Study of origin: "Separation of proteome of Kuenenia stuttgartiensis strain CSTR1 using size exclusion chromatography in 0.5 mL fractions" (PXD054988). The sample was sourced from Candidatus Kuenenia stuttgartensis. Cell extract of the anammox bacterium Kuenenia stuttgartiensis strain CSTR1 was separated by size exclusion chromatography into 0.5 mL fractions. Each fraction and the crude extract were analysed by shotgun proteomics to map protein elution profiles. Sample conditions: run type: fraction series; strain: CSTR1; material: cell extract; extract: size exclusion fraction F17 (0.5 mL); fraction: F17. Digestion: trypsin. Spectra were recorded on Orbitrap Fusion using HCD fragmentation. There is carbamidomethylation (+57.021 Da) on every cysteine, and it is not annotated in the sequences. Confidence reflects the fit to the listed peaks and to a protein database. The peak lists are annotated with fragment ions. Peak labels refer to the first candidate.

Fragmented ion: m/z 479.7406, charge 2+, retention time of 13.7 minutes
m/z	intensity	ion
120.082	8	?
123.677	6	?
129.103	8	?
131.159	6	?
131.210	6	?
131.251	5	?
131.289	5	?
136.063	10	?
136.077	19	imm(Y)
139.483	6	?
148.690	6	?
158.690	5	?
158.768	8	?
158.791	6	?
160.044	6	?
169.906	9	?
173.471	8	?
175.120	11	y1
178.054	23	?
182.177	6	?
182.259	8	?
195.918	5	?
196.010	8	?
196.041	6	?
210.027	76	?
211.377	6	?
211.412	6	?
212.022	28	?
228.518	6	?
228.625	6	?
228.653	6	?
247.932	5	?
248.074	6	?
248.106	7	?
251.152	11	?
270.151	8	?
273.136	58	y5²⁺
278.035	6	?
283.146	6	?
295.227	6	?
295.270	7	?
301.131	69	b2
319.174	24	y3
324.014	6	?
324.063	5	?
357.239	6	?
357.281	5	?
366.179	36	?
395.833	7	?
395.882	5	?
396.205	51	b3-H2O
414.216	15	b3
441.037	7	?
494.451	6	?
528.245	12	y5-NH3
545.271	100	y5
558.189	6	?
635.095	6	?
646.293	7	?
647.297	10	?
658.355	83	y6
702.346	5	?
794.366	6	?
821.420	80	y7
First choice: HYIPEGSR [98%]
Molecular formula: C42H63N13O13
Monoisotopic mass: 957.4668 Da
Matched intensity: 52%
Backbone bonds with an ion: 5 of 7
Protein: Hydrazine synthase subunit alpha (kuste2861, Q1Q0T2)
Protein positions: 78-85
Species: Kuenenia stuttgartiensis
Measured neutral mass: 957.467 Da